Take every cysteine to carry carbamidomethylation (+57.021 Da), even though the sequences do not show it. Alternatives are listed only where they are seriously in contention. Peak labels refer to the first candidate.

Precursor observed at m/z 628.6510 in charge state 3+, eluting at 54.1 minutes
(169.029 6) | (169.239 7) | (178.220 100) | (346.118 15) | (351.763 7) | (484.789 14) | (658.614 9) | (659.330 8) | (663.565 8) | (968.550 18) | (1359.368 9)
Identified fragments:
346.118,b3
484.789,y7^2
968.550,y7
Plausible peptides:
  CNAVINEDPNNK(gg)LIR - 60%
  another sequence or form - 40%
Measured neutral mass: 1882.931 Da

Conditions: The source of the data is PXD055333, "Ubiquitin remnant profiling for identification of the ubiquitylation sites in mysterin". This one is from Homo sapiens. Sample conditions: strain: HEK293T; material: cells; genotype: mysterin RING finger mutant (H4014N) overexpression; extract: K-ε-GG ubiquitin remnant peptide enrichment. The proteins had been digested by trypsin. Recorded with HCD fragmentation (instrument: Orbitrap Fusion Lumos).